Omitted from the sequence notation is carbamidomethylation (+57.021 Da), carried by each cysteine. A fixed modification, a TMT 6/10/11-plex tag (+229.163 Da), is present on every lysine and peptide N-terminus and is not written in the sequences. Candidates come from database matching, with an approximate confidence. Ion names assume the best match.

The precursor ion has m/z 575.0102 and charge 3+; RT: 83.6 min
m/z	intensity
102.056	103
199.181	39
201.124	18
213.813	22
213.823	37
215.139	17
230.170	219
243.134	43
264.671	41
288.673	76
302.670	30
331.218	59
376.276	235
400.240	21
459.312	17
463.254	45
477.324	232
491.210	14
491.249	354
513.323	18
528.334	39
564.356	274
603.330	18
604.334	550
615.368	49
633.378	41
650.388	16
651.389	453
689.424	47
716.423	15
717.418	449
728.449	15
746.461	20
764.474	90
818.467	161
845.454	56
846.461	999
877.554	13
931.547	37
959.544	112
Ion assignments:
| m/z | ion |
|---|---|
| 102.056 | imm(E) |
| 201.124 | internal-LS |
| 215.139 | internal-LE-CO |
| 230.170 | tag ion |
| 243.134 | internal-LE |
| 331.218 | b1 |
| 376.276 | y1 |
| 459.312 | y2-H2O |
| 463.254 | a2 |
| 477.324 | y2 |
| 491.249 | b2 |
| 564.356 | y3 |
| 604.334 | b3 |
| 633.378 | y4-H2O |
| 651.389 | y4 |
| 689.424 | a4 |
| 717.418 | b4 |
| 746.461 | y5-H2O |
| 764.474 | y5 |
| 818.467 | a5 |
| 846.461 | b5 |
| 877.554 | y6 |
| 931.547 | a6 |
| 959.544 | b6 |
Candidate: TCILEILSSTK
ID confidence: 0.99
Modified residues: only the fixed ones
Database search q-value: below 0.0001
Taxon: Mus musculus
Measured neutral mass: 1722.009 Da

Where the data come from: The material is from Mus musculus. The sample: material: skeletal muscle. Proteolysis was carried out with trypsin. Acquisition was done on Q Exactive HF.